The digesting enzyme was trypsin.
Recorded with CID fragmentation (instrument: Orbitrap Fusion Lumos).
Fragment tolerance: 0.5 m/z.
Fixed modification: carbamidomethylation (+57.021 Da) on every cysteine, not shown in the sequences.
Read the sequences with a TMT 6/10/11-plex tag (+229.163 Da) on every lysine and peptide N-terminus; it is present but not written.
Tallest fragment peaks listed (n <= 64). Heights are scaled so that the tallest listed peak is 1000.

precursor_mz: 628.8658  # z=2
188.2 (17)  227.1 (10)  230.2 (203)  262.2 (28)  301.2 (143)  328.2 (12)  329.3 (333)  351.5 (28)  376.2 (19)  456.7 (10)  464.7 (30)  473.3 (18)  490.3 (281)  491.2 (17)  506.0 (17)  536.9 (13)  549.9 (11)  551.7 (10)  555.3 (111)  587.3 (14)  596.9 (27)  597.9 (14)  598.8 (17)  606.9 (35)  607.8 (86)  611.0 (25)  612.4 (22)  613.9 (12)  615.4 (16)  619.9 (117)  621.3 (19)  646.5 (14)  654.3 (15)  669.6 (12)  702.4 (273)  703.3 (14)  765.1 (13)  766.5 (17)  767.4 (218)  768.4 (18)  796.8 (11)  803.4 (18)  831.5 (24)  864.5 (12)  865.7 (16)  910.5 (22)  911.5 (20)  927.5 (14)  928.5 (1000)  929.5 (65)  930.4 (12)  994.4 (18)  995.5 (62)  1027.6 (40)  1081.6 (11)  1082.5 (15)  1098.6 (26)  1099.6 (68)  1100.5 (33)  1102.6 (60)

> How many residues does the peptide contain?
7 amino acid residues.

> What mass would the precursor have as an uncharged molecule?
The calculation (m/z − 1.00728) × 2 returns 1255.717 Da.

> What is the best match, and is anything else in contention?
{"VPEPDNK": 0.95}

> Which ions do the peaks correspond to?
a1: 301.2
b1: 329.3
y6^2+: 464.7
y2: 490.3
y2 iso1: 491.2
b3: 555.3
precursor-18^2+: 619.9
y4: 702.4
y4 iso1: 703.3
b5: 767.4
b5 iso1: 768.4
y5: 831.5
y6-18: 910.5
y6: 928.5
y6 iso1: 929.5

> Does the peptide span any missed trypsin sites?
It has none.

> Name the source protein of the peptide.
DNA topoisomerase 1 (TOP1, P11387), residues 185 to 191.

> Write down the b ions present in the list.
b1, b3 and b5.

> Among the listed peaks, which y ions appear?
y2, y4, y5 and y6.